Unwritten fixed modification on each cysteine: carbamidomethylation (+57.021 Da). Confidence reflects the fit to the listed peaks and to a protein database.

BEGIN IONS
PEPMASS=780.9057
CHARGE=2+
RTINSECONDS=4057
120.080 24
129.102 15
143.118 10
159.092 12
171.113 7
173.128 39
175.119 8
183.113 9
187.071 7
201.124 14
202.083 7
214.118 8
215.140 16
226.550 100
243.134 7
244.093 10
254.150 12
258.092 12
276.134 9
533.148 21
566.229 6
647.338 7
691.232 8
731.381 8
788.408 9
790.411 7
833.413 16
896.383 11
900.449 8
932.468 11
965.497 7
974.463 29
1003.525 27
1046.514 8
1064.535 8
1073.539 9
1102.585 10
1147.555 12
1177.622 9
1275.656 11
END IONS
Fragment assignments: 129.102 y1-H2O | 143.118 a2 | 159.092 imm(W) | 171.113 b2 | 647.338 y6 | 833.413 y7 | 932.468 y8 | 1003.525 y9 | 1102.585 y10
Proposed sequence: GINSSVAVWQDVTGK (probable, 90%)
PTMs: none | Formula: C68H109N19O23 | Intensity explained: 20% | Residues the ladder does not order: G1-I2, N3-S5, Q10-K15

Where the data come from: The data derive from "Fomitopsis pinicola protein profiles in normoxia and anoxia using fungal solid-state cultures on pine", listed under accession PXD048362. Source organism: Fomitopsis pinicola. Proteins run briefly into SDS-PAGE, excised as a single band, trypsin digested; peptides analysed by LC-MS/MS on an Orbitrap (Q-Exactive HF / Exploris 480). Digest: trypsin. The peptides were measured on Orbitrap Exploris 480.